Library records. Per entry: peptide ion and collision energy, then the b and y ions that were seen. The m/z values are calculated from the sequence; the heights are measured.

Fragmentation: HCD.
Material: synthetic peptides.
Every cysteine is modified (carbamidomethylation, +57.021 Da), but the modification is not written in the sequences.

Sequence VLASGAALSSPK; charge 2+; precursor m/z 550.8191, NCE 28
147.113 (44) = y1
213.160 (701) = b2
244.166 (44) = y2
284.197 (149) = b3
331.198 (54) = y3
371.229 (36) = b4
409.224 (17) = y9++
418.230 (51) = y4
428.250 (8) = b5
444.743 (42) = y10++
499.287 (27) = b6
501.285 (52) = y11++
531.314 (36) = y5
570.325 (10) = b7
602.351 (77) = y6
673.388 (46) = y7
683.409 (11) = b8
730.409 (210) = y8
817.441 (381) = y9
888.479 (999) = y10
1001.563 (69) = y11

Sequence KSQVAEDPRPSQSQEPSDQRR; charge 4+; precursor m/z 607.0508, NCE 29
166.114 (1) = y2++
175.119 (3) = y1
216.134 (1) = b2
230.143 (24) = y3++
287.656 (1) = y4++
344.193 (2) = b3
379.699 (27) = y6++
443.261 (6) = b4
506.265 (2) = b9++
514.298 (4) = b5
556.604 (999) = b15+++
556.612 (999) = y14+++
594.954 (2) = y15+++
598.307 (1) = b11++
637.968 (2) = y16+++
643.341 (3) = b6
659.311 (1) = y11++
661.647 (7) = y17+++
694.670 (6) = y18+++
707.837 (14) = y12++
737.356 (8) = y19+++
758.368 (182) = b7
766.367 (29) = y20+++
834.403 (11) = b15++
834.414 (11) = y14++
983.959 (1) = b18++

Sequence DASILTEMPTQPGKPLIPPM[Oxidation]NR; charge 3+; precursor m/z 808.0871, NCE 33
175.119 (188) = y1
187.071 (261) = b2
274.103 (461) = b3
315.655 (66) = y5++
387.187 (154) = b4
500.271 (48) = b5
618.350 (175) = y11++
630.303 (999) = y5
730.362 (58) = b7
743.387 (176) = y6
781.430 (485) = y14++
846.950 (166) = y15++
911.471 (110) = y16++
953.524 (754) = y8
961.995 (284) = y17++
1018.537 (210) = y18++
1235.693 (604) = y11
1363.751 (60) = y12

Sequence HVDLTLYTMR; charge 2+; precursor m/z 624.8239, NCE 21
175.119 (23) = y1
237.135 (709) = b2
352.162 (103) = b3
407.207 (25) = y3
465.246 (89) = b4
566.293 (28) = b5
570.270 (73) = y4
683.354 (69) = y5
784.402 (112) = y6
897.486 (117) = y7
1012.513 (999) = y8
1111.582 (200) = y9

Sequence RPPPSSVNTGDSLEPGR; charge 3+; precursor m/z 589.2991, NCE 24
165.100 (21) = y3++
175.119 (18) = y1
232.140 (16) = y2
254.161 (230) = b2
311.669 (14) = b6++
329.193 (999) = y3
329.680 (73) = y6++
351.214 (14) = b3
361.203 (51) = b7++
387.193 (19) = y7++
418.225 (299) = b8++
458.236 (945) = y4
466.228 (195) = y9++
468.749 (740) = b9++
497.259 (211) = b10++
523.249 (209) = y10++
535.299 (43) = b5
554.773 (409) = b11++
571.320 (502) = y5
598.289 (512) = b12++
622.331 (316) = b6
654.831 (231) = b13++
658.352 (507) = y6
708.342 (16) = y14++
719.352 (421) = b14++
721.399 (602) = b7
756.868 (104) = y15++
773.379 (520) = y7
796.389 (18) = b16++
830.400 (739) = y8
835.442 (389) = b8
931.448 (288) = y9
936.490 (89) = b9
993.511 (61) = b10
1045.491 (197) = y10
1108.538 (96) = b11
1195.570 (74) = b12

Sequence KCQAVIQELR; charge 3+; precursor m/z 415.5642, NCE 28
175.119 (135) = y1
209.099 (7) = b3++
244.618 (44) = b4++
273.156 (33) = y4++
288.203 (224) = y2
289.133 (31) = b2
294.152 (29) = b5++
329.698 (81) = y5++
417.191 (104) = b3
417.246 (329) = y3
488.229 (599) = b4
545.304 (999) = y4
587.297 (742) = b5
658.388 (599) = y5
700.381 (93) = b6
757.457 (18) = y6

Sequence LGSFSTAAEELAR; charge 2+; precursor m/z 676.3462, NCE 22
171.113 (151) = b2
175.119 (136) = y1
246.156 (200) = y2
258.145 (287) = b3
359.240 (81) = y3
405.213 (179) = b4
430.727 (8) = y8++
474.243 (196) = y9++
488.283 (220) = y4
492.245 (141) = b5
547.777 (99) = y10++
591.293 (233) = y11++
593.293 (98) = b6
617.325 (444) = y5
619.804 (108) = y12++
664.330 (167) = b7
688.362 (999) = y6
735.367 (86) = b8
759.400 (786) = y7
860.447 (743) = y8
864.410 (52) = b9
947.479 (956) = y9
993.452 (42) = b10
1094.548 (177) = y10
1106.536 (46) = b11
1177.573 (31) = b12
1181.580 (90) = y11
1238.601 (108) = y12

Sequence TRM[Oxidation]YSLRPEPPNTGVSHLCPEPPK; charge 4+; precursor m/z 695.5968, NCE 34
147.113 (216) = y1
171.113 (22) = y3++
244.166 (490) = y2
341.218 (999) = y3
462.740 (46) = b7++
489.247 (60) = y8++
532.763 (79) = y9++
567.314 (140) = y5
575.787 (216) = b9++
624.314 (68) = b10++
647.320 (170) = b17+++
685.014 (149) = b18+++
709.034 (67) = y19+++
727.344 (188) = y6
729.862 (103) = b12++
738.358 (312) = b19+++
780.385 (56) = b13++
792.399 (200) = y21+++
808.896 (165) = b14++
813.723 (144) = b21+++
815.406 (102) = y15++
840.428 (185) = y7
841.410 (107) = y22+++
858.430 (195) = b15++
879.928 (58) = y16++
893.444 (137) = y23+++
901.946 (244) = b16++
970.476 (63) = b17++
977.487 (105) = y8
1006.505 (48) = y18++
1027.018 (100) = b18++
1064.519 (137) = y9

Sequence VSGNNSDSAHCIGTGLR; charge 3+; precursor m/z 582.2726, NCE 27
175.119 (23) = y1
187.108 (188) = b2
244.129 (5) = b3
288.203 (2) = y2
345.224 (17) = y3
358.172 (15) = b4
388.708 (7) = y7++
446.272 (14) = y4
457.237 (39) = y8++
472.215 (12) = b5
485.205 (7) = b10++
492.756 (16) = y9++
503.294 (108) = y5
536.272 (76) = y10++
565.220 (11) = b11++
593.785 (97) = y11++
616.378 (48) = y6
637.301 (187) = y12++
674.274 (5) = b7
694.323 (195) = y13++
751.344 (115) = y14++
776.408 (90) = y7
779.855 (846) = y15++
785.849 (5) = b16++
823.371 (999) = y16++
832.343 (2) = b9
913.467 (52) = y8
984.504 (13) = y9
1071.536 (22) = y10
1186.563 (13) = y11
1273.595 (7) = y12

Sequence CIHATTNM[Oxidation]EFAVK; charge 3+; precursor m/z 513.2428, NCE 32
147.113 (999) = y1
232.647 (23) = y4++
241.613 (20) = b4++
246.181 (397) = y2
274.122 (126) = b2
292.136 (104) = b5++
317.218 (443) = y3
370.686 (59) = y6++
399.682 (87) = b7++
411.181 (491) = b3
427.707 (45) = y7++
464.287 (629) = y4
473.199 (127) = b8++
478.231 (25) = y8++
482.218 (290) = b4
537.721 (59) = b9++
583.266 (275) = b5
593.329 (444) = y5
611.255 (23) = b10++
632.803 (26) = y11++
684.313 (135) = b6
740.365 (233) = y6
798.356 (259) = b7
854.408 (76) = y7
955.455 (30) = y8
1074.434 (42) = b9

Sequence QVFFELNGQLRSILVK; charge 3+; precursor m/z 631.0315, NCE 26
147.113 (335) = y1
228.134 (206) = b2
246.181 (174) = y2
359.265 (16) = y3
375.203 (49) = b3
507.327 (76) = y9++
564.348 (213) = y10++
620.890 (565) = y11++
685.412 (782) = y12++
710.373 (12) = b12++
758.946 (666) = y13++
823.457 (51) = b14++
832.480 (999) = y14++
882.014 (41) = y15++

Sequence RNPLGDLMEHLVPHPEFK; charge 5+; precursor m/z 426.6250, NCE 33
147.113 (32) = y1
184.606 (4) = b3++
260.642 (26) = y4++
271.151 (999) = b2
294.181 (124) = y2
329.171 (13) = y5++
368.204 (61) = b3
368.538 (9) = y9+++
377.698 (28) = y6++
411.552 (4) = y10+++
423.224 (16) = y3
426.220 (5) = b11+++
455.232 (11) = y11+++
481.288 (4) = b4
492.927 (15) = y12+++
520.277 (241) = y4
531.269 (12) = y13+++
550.277 (10) = y14+++
552.303 (43) = y9++
616.825 (12) = y10++
653.337 (5) = b6
657.336 (23) = y5
658.336 (7) = y17+++
682.345 (18) = y11++
688.361 (3) = b12++
738.887 (12) = y12++
754.388 (125) = y6
824.911 (5) = y14++
853.457 (43) = y7
966.541 (28) = y8
1103.600 (6) = y9